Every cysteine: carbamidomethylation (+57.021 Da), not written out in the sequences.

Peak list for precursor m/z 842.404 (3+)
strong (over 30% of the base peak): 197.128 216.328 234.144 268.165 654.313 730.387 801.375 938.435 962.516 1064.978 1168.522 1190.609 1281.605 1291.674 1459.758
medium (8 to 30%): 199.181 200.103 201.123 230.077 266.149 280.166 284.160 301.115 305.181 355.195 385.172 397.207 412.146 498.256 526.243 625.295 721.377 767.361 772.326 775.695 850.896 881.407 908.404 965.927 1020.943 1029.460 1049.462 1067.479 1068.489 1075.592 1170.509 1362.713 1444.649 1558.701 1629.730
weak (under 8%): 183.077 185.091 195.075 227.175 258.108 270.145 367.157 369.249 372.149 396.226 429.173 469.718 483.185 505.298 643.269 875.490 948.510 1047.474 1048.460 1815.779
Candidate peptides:
1) ISPVAQNDAANYITEHFGAEYSK, 99%
Monoisotopic mass: 2524.1870 Da
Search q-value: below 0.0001
Source protein: DNA topoisomerase 1 (topA, A0AAX1K4Q7)
Organism: Streptococcus mutans
Measured neutral mass: 2524.190 Da
Order not shown by the fragments: I1-S2, P3-V4, Q6-N7, G18-A19, S22-K23
Annotated peaks:
185.091: internal-SP
197.128: internal-PV
200.103: internal-AQ
201.123: b(2)
230.077: internal-ND
234.144: y(2)
258.108: internal-DAA
266.149: internal-SPV-18
268.165: internal-PVA
280.166: b(3)-18
284.160: internal-SPV
301.115: internal-NDA
355.195: internal-SPVA
372.149: internal-NDAA
396.226: internal-PVAQ
397.207: y(3)
429.173: internal-AQND
469.718: y(8)^2
526.243: y(4)
625.295: internal-PVAQND
654.313: y(6)
775.695: y(21)^3
801.375: y(7)
850.896: y(15)^2
908.404: y(16)^2
938.435: y(8)
1020.943: y(18)-17^2
1029.460: y(18)^2
1049.462: y(9)-18
1064.978: y(19)^2
1067.479: y(9)
1168.522: y(10)
1281.605: y(11)
1444.649: y(12)
1558.701: y(13)
1629.730: y(14)

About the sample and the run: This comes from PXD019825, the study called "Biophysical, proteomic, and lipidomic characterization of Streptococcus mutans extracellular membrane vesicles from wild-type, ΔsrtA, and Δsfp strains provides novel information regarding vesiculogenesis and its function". The sample comes from Streptococcus mutans serotype C. Recorded for this sample: material: cytoplasmic membrane; medium: Terleckyj defined medium; genotype: sfp deletion. The digestion used trypsin. Spectra from Q Exactive HF.